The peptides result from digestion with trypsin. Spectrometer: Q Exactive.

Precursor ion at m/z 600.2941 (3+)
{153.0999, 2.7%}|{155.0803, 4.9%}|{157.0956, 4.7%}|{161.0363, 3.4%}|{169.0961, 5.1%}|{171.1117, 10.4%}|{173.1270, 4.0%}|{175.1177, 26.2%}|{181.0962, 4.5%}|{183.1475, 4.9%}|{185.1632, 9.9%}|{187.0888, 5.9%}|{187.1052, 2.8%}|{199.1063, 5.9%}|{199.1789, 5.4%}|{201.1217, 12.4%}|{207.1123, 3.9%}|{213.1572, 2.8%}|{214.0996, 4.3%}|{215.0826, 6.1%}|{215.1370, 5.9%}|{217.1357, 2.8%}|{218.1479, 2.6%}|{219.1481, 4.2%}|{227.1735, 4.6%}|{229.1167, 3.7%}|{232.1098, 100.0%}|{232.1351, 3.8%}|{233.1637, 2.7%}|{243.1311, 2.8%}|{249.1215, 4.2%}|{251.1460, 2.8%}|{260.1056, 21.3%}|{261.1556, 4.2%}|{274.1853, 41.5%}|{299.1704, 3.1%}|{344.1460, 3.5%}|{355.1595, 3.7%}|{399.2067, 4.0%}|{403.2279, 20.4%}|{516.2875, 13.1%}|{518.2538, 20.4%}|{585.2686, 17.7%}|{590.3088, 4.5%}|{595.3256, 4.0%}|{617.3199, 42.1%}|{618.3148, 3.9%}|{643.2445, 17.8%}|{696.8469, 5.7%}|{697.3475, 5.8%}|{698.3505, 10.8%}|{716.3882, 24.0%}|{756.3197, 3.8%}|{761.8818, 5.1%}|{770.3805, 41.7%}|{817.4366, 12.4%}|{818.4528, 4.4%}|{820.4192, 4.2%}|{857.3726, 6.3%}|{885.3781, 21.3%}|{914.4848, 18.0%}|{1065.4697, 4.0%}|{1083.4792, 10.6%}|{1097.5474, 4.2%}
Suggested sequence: C(+57.02)VFVDLEPTVVDEVR, carrying a sodium ion in place of a proton (+21.982 Da) at an undetermined site
Confidence: high, 90%
Precursor neutral mass: 1797.860 Da
Marked peaks: 232.1098 a(2) | 617.3199 y(5) | 770.3805 y(13) 2+ | 274.1853 y(2) | 175.1177 y(1) | 716.3882 y(6) | 885.3781 b(7) | 260.1056 b(2) | 403.2279 y(3) | 518.2538 y(4) | 914.4848 y(8) | 643.2445 b(5) | 817.4366 y(7) | 201.1217 int(TV) | 1083.4792 b(9) | 171.1117 int(PT-CO) | 857.3726 a(7) | 215.1370 int(LE-CO) | 199.1063 int(PT) | 697.3475 y(12) 2+ iso1 | 696.8469 y(12) 2+ | 181.0962 int(PT-H2O) | 1065.4697 b(9)-H2O | 173.1270 int(TV-CO) | 229.1167 int(EV) | 243.1311 int(LE)